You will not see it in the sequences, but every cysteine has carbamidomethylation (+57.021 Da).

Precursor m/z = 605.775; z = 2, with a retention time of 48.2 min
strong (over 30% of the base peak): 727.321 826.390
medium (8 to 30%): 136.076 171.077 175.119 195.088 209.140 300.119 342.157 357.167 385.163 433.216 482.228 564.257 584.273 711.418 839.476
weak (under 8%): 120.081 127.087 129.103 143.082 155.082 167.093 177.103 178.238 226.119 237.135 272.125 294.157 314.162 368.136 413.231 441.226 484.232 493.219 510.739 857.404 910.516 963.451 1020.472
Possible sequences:
- (+43.01)-FGHVYMGNSR: 90%
Modified residues: carbamylation on the N-terminus; Chemical formula: C52H75N17O15S; Theoretical neutral mass: 1209.5349 Da; Matched intensity: 69%; Cleavages seen: 7 of 9; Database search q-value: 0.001; Source protein: Cartilage intermediate layer protein 1 (CILP, O75339); Position in protein: 507-516; Protein's organism: Homo sapiens; Stretches of unproven order: G7-S9
Fragment ions: {"120.081": "F immonium", "136.076": "Y immonium", "167.093": "GH-CO internal", "175.119": "y1", "195.088": "GH internal", "209.140": "HV-CO internal", "237.135": "HV internal", "294.157": "GHV internal", "357.167": "a3", "385.163": "b3", "433.216": "y4", "482.228": "y8++", "484.232": "b4", "510.739": "y9++", "564.257": "y5", "727.321": "y6", "826.390": "y7", "963.451": "y8", "1020.472": "y9"}

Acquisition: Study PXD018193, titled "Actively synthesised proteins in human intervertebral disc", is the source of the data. The specimen is from Homo sapiens. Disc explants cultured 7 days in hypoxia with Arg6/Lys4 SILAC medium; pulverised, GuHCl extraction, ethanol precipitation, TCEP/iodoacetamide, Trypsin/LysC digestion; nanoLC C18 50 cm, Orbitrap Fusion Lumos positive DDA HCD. Sample conditions: material: nucleus pulposus; treatment: ex vivo explant culture with heavy arginine and lysine in hypoxia (1% oxygen); time: 7 days; medium: arginine- and lysine-free alpha-MEM with 10% dialysed FBS, Arg6 and Lys4. Protein cleavage by trypsin. Which instrument and fragmentation? Orbitrap Fusion Lumos and HCD.